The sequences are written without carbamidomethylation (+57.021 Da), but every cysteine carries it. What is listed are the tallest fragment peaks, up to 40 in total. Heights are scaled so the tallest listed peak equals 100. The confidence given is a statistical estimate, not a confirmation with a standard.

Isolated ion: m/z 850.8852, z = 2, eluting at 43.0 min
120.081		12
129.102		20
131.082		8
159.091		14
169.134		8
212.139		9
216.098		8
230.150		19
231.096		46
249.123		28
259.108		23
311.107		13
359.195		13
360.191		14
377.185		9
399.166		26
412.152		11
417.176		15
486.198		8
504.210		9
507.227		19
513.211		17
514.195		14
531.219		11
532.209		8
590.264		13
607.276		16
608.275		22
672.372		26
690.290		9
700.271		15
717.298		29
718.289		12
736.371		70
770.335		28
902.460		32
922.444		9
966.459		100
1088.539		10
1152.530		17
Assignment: EFGTNWPVYM(ox)TKPD (0.90)
PTMs: oxidation on M10 | Formula: C78H109N17O24S | Monoisotopic mass: 1699.7552 Da | Error: +0.4 ppm | From protein: Cytidine deaminase (CDA, P32320) | Location: 108-121 | Species: Homo sapiens | Measured neutral mass: 1699.756 Da | Residues whose order the peaks leave open: E1-N5, P7-V8, M10-T11, P13-D14
Explained peaks:
- F immonium, 120.081
- W immonium, 159.091
- internal TK-H2O, 212.139
- internal TN, 216.098
- internal TK, 230.150
- y2, 231.096
- a2, 249.123
- b2-H2O, 259.108
- internal YM(ox), 311.107
- y3, 359.195
- internal PVY, 360.191
- internal M(ox)TK, 377.185
- internal YM(ox)T, 412.152
- b4-H2O, 417.176
- internal PVYM(ox), 507.227
- b5-H2O, 531.219
- b5-NH3, 532.209
- y5, 607.276
- internal PVYM(ox)T, 608.275
- b6-H2O, 717.298
- b6-NH3, 718.289
- internal PVYM(ox)TK, 736.371
- y6, 770.335
- y8-CH4SO, 902.460
- y8, 966.459
- y9-CH4SO, 1088.539
- y9, 1152.530

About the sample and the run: Sample source (organism): Homo sapiens. The data were collected using HCD fragmentation.